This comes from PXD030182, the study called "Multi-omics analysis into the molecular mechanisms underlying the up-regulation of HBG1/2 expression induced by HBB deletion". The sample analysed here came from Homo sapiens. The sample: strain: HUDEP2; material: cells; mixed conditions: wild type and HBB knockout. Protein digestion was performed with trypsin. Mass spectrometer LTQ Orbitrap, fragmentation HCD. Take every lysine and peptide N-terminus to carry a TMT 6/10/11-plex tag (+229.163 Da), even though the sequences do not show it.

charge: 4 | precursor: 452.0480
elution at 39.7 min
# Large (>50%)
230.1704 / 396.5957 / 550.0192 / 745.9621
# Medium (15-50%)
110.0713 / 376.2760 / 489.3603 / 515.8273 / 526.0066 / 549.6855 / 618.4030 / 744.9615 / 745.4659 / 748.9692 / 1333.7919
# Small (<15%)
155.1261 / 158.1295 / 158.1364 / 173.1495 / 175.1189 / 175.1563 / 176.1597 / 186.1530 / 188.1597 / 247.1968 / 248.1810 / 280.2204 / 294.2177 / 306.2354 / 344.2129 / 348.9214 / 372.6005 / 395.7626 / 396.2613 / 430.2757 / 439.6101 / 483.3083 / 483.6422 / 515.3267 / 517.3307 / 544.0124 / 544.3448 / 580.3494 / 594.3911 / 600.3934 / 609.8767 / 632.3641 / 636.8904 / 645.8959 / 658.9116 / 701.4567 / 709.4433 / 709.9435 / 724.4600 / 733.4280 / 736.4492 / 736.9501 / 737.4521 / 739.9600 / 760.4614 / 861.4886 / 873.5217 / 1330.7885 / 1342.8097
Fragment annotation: 230.1704 [tag ion], 294.2177 [b1++], 376.2760 [y1], 396.5957 [b4+++], 439.6101 [b5+++], 489.3603 [y2], 594.3911 [b4++], 600.3934 [y3-H2O], 609.8767 [y6++], 618.4030 [y3], 658.9116 [b5++], 733.4280 [y4], 861.4886 [y5]
Best candidate: KKQDELK (confidence 99%)
Monoisotopic mass: 1804.1594 Da | Cleavages seen: 6 of 6 | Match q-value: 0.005 | Protein match: ATP synthase F(0) complex subunit e, mitochondrial (ATP5ME, P56385) | Residues: 49-55 | Taxon: Homo sapiens | Observed mass: 1804.163 Da | Residues whose order the peaks leave open: none